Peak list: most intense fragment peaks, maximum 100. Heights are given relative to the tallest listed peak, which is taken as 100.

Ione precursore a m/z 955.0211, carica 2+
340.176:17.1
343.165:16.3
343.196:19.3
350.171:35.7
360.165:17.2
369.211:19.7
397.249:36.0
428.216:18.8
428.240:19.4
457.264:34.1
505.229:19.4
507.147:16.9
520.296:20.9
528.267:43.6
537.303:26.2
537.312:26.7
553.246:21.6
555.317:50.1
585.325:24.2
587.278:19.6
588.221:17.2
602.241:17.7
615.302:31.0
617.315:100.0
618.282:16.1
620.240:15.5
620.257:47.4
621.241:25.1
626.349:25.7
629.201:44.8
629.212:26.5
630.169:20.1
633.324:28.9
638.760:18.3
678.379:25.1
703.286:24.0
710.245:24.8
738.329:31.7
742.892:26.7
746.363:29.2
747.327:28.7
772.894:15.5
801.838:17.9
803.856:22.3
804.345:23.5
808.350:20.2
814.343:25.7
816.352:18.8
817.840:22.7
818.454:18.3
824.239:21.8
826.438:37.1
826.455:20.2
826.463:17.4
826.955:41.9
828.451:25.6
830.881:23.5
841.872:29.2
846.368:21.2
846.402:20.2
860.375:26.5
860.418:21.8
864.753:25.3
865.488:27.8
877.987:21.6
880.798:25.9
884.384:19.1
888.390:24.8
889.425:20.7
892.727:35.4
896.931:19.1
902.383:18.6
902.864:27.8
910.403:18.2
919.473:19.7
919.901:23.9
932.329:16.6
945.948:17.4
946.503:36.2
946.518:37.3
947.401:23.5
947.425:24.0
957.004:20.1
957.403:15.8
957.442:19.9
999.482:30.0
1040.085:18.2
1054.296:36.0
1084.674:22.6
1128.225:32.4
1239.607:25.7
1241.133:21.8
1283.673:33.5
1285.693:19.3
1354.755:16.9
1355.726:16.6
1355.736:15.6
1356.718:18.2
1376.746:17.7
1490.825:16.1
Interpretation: VGTPSIAPLVQLIDNDEK 0.90
Elemental formula: C84H141N21O29
Error: +3.8 ppm
Matched intensity: 10%
Cleavages seen: 5 of 17
Source protein: HEAT repeat domain-containing protein (NEF87_001299, A0ABY6HRA4)
Location: 157-174
Identified fragments:
y4	505.23
b6-H2O	537.30
b6	555.32
y5-H2O	602.24
y5	620.26
b7	626.35
y15²⁺	826.46
precursor-NH3²⁺	946.50

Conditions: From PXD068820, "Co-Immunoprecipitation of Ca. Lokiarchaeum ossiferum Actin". The sample analysed here came from Candidatus Lokiarchaeum ossiferum. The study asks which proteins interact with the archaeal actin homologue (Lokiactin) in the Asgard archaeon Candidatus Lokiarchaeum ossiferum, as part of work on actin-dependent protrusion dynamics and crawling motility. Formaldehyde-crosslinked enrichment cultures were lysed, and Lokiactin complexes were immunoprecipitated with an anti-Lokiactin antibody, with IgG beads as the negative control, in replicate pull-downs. The sample: material: formaldehyde-crosslinked cell lysate; treatment: IgG beads (control); extract: immunoprecipitation, on-bead digest. Proteins were digested with trypsin. Recorded on timsTOF HT.